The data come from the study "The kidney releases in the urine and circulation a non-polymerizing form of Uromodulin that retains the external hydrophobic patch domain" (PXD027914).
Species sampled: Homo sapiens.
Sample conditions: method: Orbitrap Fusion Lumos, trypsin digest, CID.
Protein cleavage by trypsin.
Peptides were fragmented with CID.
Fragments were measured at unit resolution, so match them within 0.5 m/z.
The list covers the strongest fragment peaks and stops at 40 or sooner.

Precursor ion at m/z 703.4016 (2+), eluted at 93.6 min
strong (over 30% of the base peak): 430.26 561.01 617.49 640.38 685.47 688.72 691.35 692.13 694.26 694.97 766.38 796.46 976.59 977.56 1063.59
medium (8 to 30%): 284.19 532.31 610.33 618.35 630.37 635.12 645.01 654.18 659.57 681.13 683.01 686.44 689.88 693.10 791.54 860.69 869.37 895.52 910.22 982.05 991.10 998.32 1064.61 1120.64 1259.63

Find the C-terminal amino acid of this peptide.
Q (glutamine).

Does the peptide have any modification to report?
The answer is no.

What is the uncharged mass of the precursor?
1404.789 Da, the result of (m/z minus 1.00728) times 2.

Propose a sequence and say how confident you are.
ATLGPAVRPLPWQ [99%]

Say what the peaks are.
y3: 430.26
y5: 640.38
y6: 796.46
y7: 895.52
y9: 1063.59
y9 2+: 532.31
y10: 1120.64
y10 2+: 561.01
y11 2+: 617.49
b7: 610.33
b8: 766.38
b10: 976.59
b12: 1259.63
b12 2+: 630.37
precursor-H2O 2+: 694.26
b10 iso1: 977.56
y9 iso1: 1064.61

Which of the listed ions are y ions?
y3, y5, y6, y7, y9, y10 and y11.

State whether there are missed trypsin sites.
Missed cleavages: none.

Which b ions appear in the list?
b7, b8, b10 and b12.